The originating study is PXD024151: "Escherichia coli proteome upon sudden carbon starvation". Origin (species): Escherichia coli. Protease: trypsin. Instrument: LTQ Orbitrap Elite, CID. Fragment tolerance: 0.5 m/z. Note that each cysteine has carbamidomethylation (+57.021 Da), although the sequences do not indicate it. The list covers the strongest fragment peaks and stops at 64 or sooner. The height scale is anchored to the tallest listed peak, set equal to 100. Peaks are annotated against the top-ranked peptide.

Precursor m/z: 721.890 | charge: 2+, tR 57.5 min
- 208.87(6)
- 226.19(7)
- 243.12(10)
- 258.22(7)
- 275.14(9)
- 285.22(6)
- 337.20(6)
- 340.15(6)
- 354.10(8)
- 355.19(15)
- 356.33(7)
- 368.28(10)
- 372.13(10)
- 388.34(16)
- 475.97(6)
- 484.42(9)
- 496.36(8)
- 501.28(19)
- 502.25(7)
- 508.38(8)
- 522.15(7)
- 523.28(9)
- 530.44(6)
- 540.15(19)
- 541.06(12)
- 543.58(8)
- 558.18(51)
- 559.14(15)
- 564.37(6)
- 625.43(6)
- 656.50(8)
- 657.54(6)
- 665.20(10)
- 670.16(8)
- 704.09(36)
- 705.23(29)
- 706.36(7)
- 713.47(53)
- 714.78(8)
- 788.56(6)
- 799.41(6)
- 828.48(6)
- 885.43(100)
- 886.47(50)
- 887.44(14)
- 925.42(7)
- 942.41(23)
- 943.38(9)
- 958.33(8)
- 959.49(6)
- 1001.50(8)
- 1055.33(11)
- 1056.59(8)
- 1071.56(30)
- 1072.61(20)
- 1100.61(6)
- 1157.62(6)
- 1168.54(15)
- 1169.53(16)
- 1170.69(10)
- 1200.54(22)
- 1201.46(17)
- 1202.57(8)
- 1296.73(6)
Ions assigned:
| m/z | ion |
|---|---|
| 226.19 | b2-17 |
| 243.12 | b2 |
| 258.22 | y2-17 |
| 275.14 | y2 |
| 354.10 | b3-18 |
| 355.19 | b3-17 |
| 372.13 | b3 |
| 388.34 | y3 |
| 501.28 | y4 |
| 502.25 | y4 iso1 |
| 540.15 | b5-18 |
| 558.18 | b5 |
| 559.14 | b5 iso1 |
| 885.43 | y8 |
| 886.47 | y8 iso1 |
| 925.42 | b9-17 |
| 942.41 | b9 |
| 943.38 | b9 iso1 |
| 1055.33 | b10 |
| 1071.56 | y10 |
| 1072.61 | y10 iso1 |
| 1168.54 | b11 |
| 1200.54 | y11 |
| 1201.46 | y11 iso1 |
| 1296.73 | b12 |
Ranked matches: {"NKEGEPMGVIIQK": 0.99}
Modified residues: none
Share of listed intensity explained: 56%
Bonds covered: 7 of 12
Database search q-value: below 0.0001
Protein match: Arginine--tRNA ligase (argS, Q8XCH2)
Location: 294-306
Observed mass: 1441.765 Da
Order not fixed by the main ion series: N1-K2, G4-E5, P6-V9